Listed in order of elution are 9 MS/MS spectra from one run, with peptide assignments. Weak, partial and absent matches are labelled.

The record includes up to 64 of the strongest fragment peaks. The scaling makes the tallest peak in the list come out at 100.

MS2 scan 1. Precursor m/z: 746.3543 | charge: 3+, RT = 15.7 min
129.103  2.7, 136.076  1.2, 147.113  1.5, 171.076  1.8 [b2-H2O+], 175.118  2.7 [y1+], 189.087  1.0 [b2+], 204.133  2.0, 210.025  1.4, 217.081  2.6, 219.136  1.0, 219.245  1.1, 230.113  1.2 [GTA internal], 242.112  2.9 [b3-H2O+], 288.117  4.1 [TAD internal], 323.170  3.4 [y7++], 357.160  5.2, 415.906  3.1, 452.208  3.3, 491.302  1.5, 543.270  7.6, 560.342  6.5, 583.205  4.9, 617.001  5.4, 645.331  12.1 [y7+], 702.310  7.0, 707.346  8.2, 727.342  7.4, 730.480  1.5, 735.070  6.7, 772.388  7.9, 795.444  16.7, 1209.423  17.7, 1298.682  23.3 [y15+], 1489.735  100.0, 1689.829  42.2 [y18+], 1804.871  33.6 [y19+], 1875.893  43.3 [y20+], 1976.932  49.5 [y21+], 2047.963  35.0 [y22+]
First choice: STATADFEDGRGAAVAAPSGTAGR as its M+1 isotope [tentative]

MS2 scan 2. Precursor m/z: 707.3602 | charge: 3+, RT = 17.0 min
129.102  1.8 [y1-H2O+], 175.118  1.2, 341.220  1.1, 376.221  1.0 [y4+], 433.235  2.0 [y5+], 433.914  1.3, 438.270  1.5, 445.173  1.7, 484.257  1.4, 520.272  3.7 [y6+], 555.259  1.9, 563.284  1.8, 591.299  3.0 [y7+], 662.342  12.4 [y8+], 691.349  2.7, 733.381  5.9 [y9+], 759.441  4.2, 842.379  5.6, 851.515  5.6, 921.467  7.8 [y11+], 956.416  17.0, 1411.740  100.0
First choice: AATPAAISSSQAAASTAAASGSAAK as its M+1 isotope [good]
Cleavages seen: 7 of 24 | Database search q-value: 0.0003 | Protein: Clp R domain-containing protein (CHLRE_11g467575v5, A0A2K3D7B7) | Residues: 57-81 | Residues the ladder does not order: A1-A14, S15-T16, S22-K25

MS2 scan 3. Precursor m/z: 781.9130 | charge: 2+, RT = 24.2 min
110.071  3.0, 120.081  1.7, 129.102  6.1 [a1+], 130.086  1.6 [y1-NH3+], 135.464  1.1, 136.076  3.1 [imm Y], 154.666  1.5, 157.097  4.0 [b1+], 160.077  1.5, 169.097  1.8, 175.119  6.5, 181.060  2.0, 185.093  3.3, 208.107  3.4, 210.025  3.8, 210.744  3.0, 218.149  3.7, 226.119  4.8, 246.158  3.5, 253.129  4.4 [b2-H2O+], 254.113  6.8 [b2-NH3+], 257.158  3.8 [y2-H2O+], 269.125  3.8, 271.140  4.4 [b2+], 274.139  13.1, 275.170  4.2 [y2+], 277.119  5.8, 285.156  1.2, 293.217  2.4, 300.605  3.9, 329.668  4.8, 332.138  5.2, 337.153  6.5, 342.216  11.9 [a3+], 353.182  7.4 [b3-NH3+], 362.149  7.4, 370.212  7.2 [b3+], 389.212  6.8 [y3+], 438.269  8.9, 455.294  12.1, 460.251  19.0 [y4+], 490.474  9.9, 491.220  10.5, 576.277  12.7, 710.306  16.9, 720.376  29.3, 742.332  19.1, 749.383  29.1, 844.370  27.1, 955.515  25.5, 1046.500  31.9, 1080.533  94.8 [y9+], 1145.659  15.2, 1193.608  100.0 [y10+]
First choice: (fo)-KNVLSQEYIANQK [fair]; K(fo)NVLSQEYIANQK [speculative]
Positional isomers that this scan does not fully resolve.
Protein: Uncharacterized protein (CHLRE_01g011000v5, A8HP90) | Residues: 176-188

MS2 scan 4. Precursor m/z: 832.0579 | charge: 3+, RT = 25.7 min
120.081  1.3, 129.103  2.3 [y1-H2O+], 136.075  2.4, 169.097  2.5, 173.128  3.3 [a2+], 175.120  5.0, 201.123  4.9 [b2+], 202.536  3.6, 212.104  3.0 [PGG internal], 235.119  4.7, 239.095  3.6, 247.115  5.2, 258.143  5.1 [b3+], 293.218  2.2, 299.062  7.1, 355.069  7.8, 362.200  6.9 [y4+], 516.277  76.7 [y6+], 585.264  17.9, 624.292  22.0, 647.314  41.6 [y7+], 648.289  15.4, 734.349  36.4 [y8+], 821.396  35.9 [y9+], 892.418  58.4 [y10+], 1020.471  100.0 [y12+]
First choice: SLGTAGAAAEEAGTSGAAGAASSMPGGSAK as its M+1 isotope [good]
Cleavages seen: 9 of 29 | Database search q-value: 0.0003 | Protein: Small-subunit processome Utp12 domain-containing protein (CHLRE_12g538500v5, A0A2K3D5C1) | Residues: 488-517 | Residues the ladder does not order: S1-L2, T4-A18, G19-A20, P25-G26, G27-K30

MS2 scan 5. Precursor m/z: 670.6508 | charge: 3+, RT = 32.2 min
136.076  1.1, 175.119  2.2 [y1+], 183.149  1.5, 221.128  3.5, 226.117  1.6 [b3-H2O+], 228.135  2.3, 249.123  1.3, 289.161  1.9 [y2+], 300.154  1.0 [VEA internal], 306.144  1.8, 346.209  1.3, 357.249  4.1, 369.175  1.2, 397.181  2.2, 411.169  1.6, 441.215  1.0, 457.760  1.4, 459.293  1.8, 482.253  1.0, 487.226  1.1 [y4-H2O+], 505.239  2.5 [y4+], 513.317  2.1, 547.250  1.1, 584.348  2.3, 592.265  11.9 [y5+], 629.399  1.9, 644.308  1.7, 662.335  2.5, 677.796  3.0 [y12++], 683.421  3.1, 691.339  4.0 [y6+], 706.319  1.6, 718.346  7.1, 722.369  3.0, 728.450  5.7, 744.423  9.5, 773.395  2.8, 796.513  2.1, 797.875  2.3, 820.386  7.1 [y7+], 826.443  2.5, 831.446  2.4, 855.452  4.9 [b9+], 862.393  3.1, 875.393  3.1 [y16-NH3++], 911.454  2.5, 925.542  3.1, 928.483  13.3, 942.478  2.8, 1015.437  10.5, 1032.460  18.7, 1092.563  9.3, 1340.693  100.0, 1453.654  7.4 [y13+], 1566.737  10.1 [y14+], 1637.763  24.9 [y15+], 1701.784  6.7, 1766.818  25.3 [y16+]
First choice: GSVEAIVQATPDEVSSENR plus a sodium ion in place of a proton (+21.982 Da), site not determined [good]
Protein: Chlorophyll a-b binding protein CP29 (Lhcb4, Q93WD2) | Residues: 102-120

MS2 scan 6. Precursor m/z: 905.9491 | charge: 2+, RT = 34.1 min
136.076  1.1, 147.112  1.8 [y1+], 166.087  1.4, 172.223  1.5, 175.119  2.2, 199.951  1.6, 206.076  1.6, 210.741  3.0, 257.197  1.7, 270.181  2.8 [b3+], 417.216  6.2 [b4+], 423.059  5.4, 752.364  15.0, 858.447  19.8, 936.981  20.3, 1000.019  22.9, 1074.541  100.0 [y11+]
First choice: IGVM(ox)FGNPETTSGGNALK as its M+2 isotope [tentative]

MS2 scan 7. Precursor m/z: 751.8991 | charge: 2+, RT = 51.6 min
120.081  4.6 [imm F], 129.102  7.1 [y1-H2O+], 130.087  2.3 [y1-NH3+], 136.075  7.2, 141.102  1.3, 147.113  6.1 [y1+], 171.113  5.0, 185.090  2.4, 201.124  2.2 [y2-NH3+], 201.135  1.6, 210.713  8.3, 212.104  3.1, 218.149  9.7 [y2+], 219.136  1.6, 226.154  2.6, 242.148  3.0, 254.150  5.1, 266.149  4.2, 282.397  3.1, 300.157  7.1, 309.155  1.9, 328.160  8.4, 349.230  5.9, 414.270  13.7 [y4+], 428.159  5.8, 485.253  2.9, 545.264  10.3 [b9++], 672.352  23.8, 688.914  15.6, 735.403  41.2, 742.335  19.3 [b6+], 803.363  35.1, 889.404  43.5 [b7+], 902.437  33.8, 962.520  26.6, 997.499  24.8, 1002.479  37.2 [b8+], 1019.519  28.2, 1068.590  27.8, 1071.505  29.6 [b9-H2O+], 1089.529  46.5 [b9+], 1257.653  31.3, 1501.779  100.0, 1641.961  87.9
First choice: (fo)-EDVRDVFISPVAK [speculative]

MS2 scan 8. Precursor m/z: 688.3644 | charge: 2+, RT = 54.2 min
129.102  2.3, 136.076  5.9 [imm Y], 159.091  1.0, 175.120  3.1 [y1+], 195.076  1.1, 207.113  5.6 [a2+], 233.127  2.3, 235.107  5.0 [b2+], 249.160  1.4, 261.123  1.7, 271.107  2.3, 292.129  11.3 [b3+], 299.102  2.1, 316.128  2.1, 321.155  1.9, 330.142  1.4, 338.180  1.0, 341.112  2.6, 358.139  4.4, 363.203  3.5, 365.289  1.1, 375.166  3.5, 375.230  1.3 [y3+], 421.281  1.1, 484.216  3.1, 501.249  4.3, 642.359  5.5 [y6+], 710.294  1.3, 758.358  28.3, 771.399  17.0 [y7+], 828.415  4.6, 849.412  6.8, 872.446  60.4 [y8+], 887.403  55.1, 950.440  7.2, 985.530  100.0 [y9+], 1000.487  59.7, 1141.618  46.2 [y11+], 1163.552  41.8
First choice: AYGVLTED(-h2o)GISLR [fair]

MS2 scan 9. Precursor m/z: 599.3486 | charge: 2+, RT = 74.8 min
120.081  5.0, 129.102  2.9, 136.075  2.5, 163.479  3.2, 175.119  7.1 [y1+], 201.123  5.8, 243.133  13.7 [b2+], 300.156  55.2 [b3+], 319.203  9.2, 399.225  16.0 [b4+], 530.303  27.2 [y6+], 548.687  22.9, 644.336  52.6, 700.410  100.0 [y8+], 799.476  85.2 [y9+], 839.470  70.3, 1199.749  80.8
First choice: (fo)-TLGVVGLGAIGGR [good]
Cleavages seen: 6 of 12 | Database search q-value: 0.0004 | Residues the ladder does not order: T1-L2, G6-L7, G8-G12

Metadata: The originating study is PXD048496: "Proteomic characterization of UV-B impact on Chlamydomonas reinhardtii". The specimen is from Chlamydomonas reinhardtii. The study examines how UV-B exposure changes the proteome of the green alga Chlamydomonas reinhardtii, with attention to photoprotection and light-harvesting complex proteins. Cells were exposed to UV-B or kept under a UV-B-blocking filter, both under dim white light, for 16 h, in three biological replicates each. Proteolysis was carried out with trypsin. Instrument used: Q Exactive HF.